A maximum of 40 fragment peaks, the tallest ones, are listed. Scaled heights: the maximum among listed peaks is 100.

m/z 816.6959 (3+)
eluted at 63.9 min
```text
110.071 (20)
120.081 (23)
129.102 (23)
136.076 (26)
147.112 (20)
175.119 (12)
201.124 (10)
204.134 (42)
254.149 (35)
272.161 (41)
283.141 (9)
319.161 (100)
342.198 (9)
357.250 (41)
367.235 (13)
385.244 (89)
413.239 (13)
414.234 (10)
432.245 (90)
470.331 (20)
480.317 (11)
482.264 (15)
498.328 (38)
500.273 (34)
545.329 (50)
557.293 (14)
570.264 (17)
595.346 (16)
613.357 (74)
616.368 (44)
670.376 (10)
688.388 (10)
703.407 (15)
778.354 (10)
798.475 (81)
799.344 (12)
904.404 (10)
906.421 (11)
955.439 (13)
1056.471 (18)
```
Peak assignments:
ion	m/z
y2	204.134
y1-H2O	129.102
y1	147.112
b14^2+	778.354
Match: EN(deam)EGKPENKGRAEDEGSTEEGGK (confidence 20%); else ENEGKPEN(deam)KGRAEDEGSTEEGGK (confidence 10%)
Same sequence; the site is what is uncertain.
Observed mass: 2447.066 Da

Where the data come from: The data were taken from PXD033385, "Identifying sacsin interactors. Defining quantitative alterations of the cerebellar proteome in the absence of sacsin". Organisms in this study: Homo sapiens and Mus musculus. The sample: strain: C57BL/6; material: cerebellum; genotype: Sacs knockout; extract: whole tissue lysate (8 M urea); method: Orbitrap Exploris 480. The peptides result from digestion with trypsin. The experiment used HCD for fragmentation.